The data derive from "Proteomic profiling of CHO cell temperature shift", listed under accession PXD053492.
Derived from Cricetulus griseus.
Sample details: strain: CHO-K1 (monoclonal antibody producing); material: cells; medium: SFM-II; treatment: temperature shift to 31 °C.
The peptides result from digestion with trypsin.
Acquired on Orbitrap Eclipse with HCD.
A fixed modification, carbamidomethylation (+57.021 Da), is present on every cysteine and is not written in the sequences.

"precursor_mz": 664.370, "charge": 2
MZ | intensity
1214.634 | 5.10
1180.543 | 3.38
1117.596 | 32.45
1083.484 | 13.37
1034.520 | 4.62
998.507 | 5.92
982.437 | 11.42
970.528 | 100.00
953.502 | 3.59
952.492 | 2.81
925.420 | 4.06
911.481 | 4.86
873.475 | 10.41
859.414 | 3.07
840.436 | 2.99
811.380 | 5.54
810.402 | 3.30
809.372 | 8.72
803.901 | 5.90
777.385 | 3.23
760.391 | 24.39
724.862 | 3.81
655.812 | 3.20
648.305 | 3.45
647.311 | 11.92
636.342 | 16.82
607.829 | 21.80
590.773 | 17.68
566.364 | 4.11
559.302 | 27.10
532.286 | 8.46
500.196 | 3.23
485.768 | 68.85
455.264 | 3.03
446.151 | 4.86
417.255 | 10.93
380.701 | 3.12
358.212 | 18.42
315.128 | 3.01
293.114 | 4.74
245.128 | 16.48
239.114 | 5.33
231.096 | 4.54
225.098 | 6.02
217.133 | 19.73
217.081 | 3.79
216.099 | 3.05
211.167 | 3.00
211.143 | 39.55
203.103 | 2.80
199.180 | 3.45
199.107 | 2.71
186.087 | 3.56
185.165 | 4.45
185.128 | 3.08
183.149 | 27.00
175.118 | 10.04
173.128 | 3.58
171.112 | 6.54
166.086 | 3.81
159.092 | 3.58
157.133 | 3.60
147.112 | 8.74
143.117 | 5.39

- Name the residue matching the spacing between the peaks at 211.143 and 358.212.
  The observed gap, 147.069, agrees with the residue mass of phenylalanine (F), 147.068.

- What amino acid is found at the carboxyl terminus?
  The residue is arginine (R).

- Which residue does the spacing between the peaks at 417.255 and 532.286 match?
  A gap of 115.031 fits aspartate (D), residue mass 115.027.

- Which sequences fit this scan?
  LPFPIIDDKNR (prob. 99%)

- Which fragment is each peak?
  y1 = 175.12 | a2 = 183.15 | b2 = 211.14 | internal PF-CO = 217.13 | internal PF = 245.13 | b3 = 358.21 | y6²⁺ = 380.70 | y3 = 417.26 | b4 = 455.26 | y8²⁺ = 485.77 | y4 = 532.29 | y9²⁺ = 559.30 | y10²⁺ = 607.83 | y5 = 647.31 | y6 = 760.39 | y7 = 873.48 | b8 = 911.48 | y8-NH3 = 953.50 | y8 = 970.53 | y9 = 1117.60

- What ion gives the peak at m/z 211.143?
  Ion b2 is the peak at m/z 211.143: the first 2 residues (LP), charge 1+.

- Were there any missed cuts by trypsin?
  Missed cleavages: 1; C-terminal to K9.

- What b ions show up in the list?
  b2, b3, b4 and b8.

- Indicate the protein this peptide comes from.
  Peroxiredoxin-6 (H671_5g14835, A0A061HYZ1), residues 105 to 115; it is shared, with other genes numbering 1.